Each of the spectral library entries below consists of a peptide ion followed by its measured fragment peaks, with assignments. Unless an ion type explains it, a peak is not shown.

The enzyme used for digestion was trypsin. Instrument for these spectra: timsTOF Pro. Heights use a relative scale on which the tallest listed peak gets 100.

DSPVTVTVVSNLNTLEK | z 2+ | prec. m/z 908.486
276.1510 7 = y2 / 282.1073 5 = b3-18 / 298.1737 6 = internal-PVT /
300.1161 6 = b3 / 371.1885 6 = a4 / 389.2437 4 = y3 /
397.2437 8 = internal-PVTV / 399.1854 7 = b4 / 472.2397 4 = a5 /
482.2222 45 = b5-18 / 490.2839 5 = y4 / 500.2320 19 = b5 /
571.3050 3 = a6 / 581.2906 98 = b6-18 / 597.3601 6 = internal-PVTVTV /
599.3020 30 = b6 / 604.3246 18 = y5 / 682.3389 38 = b7-18 /
700.3460 29 = b7 / 717.4119 11 = y6 / 781.4064 40 = b8-18 /
799.4179 21 = b8 / 831.4501 29 = y7 / 880.4730 12 = b9-18 /
898.4819 9 = b9 / 918.4839 86 = y8 / 985.5156 5 = b10 /
1000.5238 4 = y9-17 / 1017.5555 100 = y9 / 1116.6204 33 = y10 /
1200.6400 3 = y11-17 / 1217.6720 83 = y11 / 1316.7380 28 = y12 /
1399.7679 9 = y13-18 / 1417.7850 16 = y13 / 1595.8867 14 = y15-18 /
1613.9064 94 = y15 / 1700.9467 6 = y16
Estimated confidence: 99%

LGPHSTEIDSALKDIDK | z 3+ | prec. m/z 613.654
445.2574 14 = y8^2+ / 472.2366 17 = y4-18 / 490.2491 39 = y4 /
492.2537 21 = b5 / 593.3052 21 = b6 / 618.3417 77 = y5 /
704.3273 47 = b7-18 / 717.8660 16 = y13^2+ / 722.3444 100 = b7 /
731.4276 60 = y6 / 777.3834 35 = y14-18^2+ / 784.4526 16 = y7-18 /
802.4689 30 = y7 / 835.4301 23 = b8 / 889.4899 14 = y8 /
950.4673 14 = b9 / 1004.5297 25 = y9
Estimated confidence: 99%